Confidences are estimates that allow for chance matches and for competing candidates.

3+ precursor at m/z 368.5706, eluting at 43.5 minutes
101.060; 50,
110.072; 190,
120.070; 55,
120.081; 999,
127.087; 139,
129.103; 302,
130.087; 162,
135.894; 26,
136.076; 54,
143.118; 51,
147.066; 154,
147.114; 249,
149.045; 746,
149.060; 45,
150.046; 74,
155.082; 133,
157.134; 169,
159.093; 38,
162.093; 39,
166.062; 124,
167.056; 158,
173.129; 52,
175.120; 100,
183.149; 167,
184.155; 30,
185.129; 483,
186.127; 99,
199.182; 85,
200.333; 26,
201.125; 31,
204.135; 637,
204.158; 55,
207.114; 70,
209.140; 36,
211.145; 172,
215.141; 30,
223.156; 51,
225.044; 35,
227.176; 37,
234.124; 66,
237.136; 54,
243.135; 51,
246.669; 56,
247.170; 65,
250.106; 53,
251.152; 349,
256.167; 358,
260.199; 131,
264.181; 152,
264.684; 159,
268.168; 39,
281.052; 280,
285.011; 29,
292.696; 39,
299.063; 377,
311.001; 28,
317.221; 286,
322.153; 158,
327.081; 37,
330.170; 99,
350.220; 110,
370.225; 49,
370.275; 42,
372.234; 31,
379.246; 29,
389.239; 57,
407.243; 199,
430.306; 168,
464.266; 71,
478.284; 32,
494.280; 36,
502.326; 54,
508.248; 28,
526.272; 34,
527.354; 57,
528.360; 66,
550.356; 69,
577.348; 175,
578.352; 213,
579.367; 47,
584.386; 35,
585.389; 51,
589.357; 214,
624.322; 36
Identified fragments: y1 (147.114); y2 (204.135); y3 (317.221); y4 (430.306); y5 (527.354); y5^2 (264.181); y6 (584.386); y6^2 (292.696); b2 (251.152); b3 (350.220); b4 (407.243); b6 (577.348); y1-18 (129.103); y1-17 (130.087); y2-18 (186.127); a2 (223.156); a4 (379.246); internal IGP (268.168); immonium H (110.072)
Putative peptide: IHVGIGPLIGK
Estimated probability: 0.99
Mods: none
Precursor error: +3.4 ppm
Cleavages seen: 9 of 10
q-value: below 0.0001
Protein match: Protein TOM71 (TOM71, P38825)
Residues: 516-526
Organism: Saccharomyces cerevisiae
Neutral mass: 1102.690 Da
Residues the ladder does not order: I1-H2

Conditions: Sample: Saccharomyces cerevisiae. The sample: material: mitochondria; genotype: fmp40 deletion; method: Orbitrap Exploris 480, DDA positive mode. The digestion used trypsin. Note that fragmentation was by HCD.